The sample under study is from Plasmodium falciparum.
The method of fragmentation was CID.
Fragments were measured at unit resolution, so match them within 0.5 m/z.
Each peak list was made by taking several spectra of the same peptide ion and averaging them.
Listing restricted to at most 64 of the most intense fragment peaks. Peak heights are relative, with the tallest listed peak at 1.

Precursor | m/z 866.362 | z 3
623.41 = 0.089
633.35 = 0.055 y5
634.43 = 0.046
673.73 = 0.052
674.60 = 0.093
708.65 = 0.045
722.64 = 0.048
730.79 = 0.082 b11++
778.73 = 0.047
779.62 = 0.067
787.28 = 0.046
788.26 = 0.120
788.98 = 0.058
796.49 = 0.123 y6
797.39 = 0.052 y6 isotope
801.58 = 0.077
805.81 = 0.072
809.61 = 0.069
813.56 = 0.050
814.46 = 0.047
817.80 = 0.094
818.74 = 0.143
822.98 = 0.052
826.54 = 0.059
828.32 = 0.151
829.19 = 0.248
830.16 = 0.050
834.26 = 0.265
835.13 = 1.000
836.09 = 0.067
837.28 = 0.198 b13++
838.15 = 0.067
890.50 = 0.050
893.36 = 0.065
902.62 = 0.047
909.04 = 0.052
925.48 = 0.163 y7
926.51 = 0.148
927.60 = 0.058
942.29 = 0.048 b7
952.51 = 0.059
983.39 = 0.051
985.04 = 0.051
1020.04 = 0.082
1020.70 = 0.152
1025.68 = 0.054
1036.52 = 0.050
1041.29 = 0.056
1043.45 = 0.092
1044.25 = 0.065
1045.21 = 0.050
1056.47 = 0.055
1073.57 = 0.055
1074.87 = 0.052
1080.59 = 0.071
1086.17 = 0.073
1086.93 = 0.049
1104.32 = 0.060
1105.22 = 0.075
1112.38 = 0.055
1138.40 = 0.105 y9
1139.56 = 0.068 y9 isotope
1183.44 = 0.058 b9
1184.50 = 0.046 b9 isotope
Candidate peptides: {"HY[+79.9663]ESDTELQYLNVEYNQDEK": "40%", "HYES[+79.9663]DTELQYLNVEYNQDEK": "35%", "HYESDT[+79.9663]ELQYLNVEYNQDEK": "20%"}
Same sequence; the site is what is uncertain.